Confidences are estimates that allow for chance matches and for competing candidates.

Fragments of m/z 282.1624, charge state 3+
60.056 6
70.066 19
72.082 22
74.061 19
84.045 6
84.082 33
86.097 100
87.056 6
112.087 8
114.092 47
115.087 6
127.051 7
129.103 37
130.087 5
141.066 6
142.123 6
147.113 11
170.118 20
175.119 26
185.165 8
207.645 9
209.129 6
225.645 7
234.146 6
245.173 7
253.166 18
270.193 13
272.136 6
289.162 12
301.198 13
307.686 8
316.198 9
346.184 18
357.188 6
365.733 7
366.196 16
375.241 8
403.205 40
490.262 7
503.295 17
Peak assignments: 74.061 = T immonium; 86.097 = L/I immonium; 87.056 = N immonium; 112.087 = R-NH3 immonium; 175.119 = y1; 253.166 = b2-NH3; 270.193 = b2; 272.136 = y2-NH3; 289.162 = y2; 346.184 = y3; 366.196 = y7++; 403.205 = y4
Candidates:
  LRATGGNR, probability 0.99
Mods: none | Elemental formula: C33H61N15O11 | Mass error: -2.5 ppm | Stretches of unproven order: A3-T4

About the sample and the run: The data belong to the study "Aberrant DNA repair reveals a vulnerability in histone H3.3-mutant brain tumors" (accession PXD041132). The sample was sourced from Homo sapiens. Enzyme: trypsin. Measured on Q Exactive HF (HCD).